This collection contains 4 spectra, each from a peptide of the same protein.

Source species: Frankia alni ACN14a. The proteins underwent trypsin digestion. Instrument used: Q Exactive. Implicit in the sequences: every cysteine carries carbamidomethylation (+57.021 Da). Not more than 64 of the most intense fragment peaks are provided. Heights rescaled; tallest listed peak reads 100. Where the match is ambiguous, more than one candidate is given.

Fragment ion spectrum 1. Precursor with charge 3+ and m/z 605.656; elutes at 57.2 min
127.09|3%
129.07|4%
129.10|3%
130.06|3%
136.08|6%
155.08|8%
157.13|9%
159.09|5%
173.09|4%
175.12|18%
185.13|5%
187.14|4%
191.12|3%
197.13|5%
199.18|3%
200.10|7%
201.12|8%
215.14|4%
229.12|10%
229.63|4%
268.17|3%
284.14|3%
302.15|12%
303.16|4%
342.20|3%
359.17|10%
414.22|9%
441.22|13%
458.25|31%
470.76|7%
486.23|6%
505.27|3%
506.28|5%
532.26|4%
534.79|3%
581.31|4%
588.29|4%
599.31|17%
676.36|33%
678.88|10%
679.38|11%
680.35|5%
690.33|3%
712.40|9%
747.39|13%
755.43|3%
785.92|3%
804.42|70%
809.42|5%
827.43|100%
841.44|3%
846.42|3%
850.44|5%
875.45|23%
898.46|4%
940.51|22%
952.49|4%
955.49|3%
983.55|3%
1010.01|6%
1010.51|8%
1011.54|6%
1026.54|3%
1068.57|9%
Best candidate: ERAELLDLAGAAFPWR (0.99)
Ions assigned:
| m/z | ion |
|---|---|
| 175.12 | y1 |
| 458.25 | y3 |
| 229.63 | y3^2+ |
| 303.16 | y4^2+ |
| 676.36 | y5 |
| 747.39 | y6 |
| 804.42 | y7 |
| 875.45 | y8 |
| 486.23 | b4 |
| 599.31 | b5 |
| 712.40 | b6 |
| 827.43 | b7 |
| 414.22 | b7^2+ |
| 940.51 | b8 |
| 470.76 | b8^2+ |
| 1011.54 | b9 |
| 506.28 | b9^2+ |
| 1068.57 | b10 |
| 534.79 | b10^2+ |
| 441.22 | y3-NH3 |
| 588.29 | y4-NH3 |
| 581.31 | b5-H2O |
| 809.42 | b7-H2O |
| 983.55 | a9 |
| 129.07 | int. AG |
| 157.13 | int. LA-CO |
| 185.13 | int. LA |
| 200.10 | int. AGA |
| 201.12 | int. LD-CO |
| 229.12 | int. LD |
| 284.14 | int. PW |
| 342.20 | int. LLD |
| 159.09 | W immonium |

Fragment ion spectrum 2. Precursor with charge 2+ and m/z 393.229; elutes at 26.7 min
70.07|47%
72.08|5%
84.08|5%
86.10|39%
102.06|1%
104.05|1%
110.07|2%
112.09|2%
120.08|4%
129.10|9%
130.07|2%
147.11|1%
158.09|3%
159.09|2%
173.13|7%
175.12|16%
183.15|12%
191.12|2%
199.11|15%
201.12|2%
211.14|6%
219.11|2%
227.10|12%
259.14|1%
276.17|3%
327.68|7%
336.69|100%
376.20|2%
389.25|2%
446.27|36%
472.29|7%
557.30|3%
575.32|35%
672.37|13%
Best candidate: LPEGLTR (0.99)
Ions assigned:
| m/z | ion |
|---|---|
| 175.12 | y1 |
| 276.17 | y2 |
| 389.25 | y3 |
| 446.27 | y4 |
| 575.32 | y5 |
| 672.37 | y6 |
| 336.69 | y6^2+ |
| 211.14 | b2 |
| 158.09 | y1-NH3 |
| 259.14 | y2-NH3 |
| 557.30 | y5-H2O |
| 327.68 | y6-H2O^2+ |
| 183.15 | a2 |
| 199.11 | int. PE-CO |
| 227.10 | int. PE |
| 70.07 | P immonium |
| 86.10 | L/I immonium |
| 102.06 | E immonium |
| 112.09 | R-NH3 immonium |

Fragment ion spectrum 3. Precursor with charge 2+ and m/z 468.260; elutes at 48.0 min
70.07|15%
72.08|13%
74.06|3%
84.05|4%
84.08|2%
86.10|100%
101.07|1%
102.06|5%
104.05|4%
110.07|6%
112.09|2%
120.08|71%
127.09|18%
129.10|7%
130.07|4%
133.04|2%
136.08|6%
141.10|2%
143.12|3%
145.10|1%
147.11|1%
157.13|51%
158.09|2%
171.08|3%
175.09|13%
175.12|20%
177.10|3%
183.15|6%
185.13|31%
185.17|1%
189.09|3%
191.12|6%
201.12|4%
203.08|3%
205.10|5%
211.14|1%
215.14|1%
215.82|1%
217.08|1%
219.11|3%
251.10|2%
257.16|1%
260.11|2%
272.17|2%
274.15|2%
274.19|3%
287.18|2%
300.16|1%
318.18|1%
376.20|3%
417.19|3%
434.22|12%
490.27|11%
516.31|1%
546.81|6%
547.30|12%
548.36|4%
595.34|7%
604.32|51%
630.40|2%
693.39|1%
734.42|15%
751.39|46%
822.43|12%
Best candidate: LAFGLCVR (0.99)
Ions assigned:
| m/z | ion |
|---|---|
| 175.12 | y1 |
| 274.19 | y2 |
| 434.22 | y3 |
| 547.30 | y4 |
| 274.15 | y4^2+ |
| 604.32 | y5 |
| 751.39 | y6 |
| 376.20 | y6^2+ |
| 822.43 | y7 |
| 185.13 | b2 |
| 158.09 | y1-NH3 |
| 257.16 | y2-NH3 |
| 417.19 | y3-NH3 |
| 157.13 | a2 |
| 177.10 | int. FG-CO |
| 191.12 | int. AF-CO |
| 205.10 | int. FG |
| 219.11 | int. AF |
| 260.11 | int. CV |
| 318.18 | int. FGL |
| 72.08 | V immonium |
| 86.10 | L/I immonium |
| 112.09 | R-NH3 immonium |
| 120.08 | F immonium |
| 133.04 | C(cam) immonium |

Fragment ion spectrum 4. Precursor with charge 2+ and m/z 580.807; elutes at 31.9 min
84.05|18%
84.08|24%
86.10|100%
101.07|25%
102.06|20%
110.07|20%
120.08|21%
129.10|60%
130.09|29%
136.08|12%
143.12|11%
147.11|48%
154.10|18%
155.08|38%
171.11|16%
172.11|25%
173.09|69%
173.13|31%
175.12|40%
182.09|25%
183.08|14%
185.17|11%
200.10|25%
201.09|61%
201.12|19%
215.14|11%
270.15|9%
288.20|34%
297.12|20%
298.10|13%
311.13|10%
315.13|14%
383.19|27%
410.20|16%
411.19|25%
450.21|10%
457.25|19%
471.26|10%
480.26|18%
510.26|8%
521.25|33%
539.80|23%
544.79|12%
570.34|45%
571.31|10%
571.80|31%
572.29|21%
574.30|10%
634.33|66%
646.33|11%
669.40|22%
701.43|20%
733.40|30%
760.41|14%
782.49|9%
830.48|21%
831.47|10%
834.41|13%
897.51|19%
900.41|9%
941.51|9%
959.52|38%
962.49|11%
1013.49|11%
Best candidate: QADLVLAM(+15.99)QR (0.99)
Ions assigned:
| m/z | ion |
|---|---|
| 175.12 | y1 |
| 450.21 | y3 |
| 521.25 | y4 |
| 634.33 | y5 |
| 733.40 | y6 |
| 200.10 | b2 |
| 315.13 | b3 |
| 457.25 | y4-CH4SO |
| 570.34 | y5-CH4SO |
| 669.40 | y6-CH4SO |
| 897.51 | y8-CH4SO |
| 182.09 | b2-H2O |
| 183.08 | b2-NH3 |
| 297.12 | b3-H2O |
| 298.10 | b3-NH3 |
| 410.20 | b4-H2O |
| 411.19 | b4-NH3 |
| 510.26 | b5-NH3 |
| 101.07 | a1 |
| 172.11 | a2 |
| 571.80 | parent-H2O^2+ |
| 572.29 | parent-NH3^2+ |
| 84.05 | Q-NH3 immonium |
| 86.10 | L/I immonium |

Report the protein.
Glycosyl transferase (FRAAL6633, Q0RBD0).

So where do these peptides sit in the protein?
ERAELLDLAGAAFPWR (395-410), QADLVLAMQR (593-602), LPEGLTR (702-708), LAFGLCVR (709-716).

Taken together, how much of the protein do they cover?
41 of 853 amino acid residues (5%).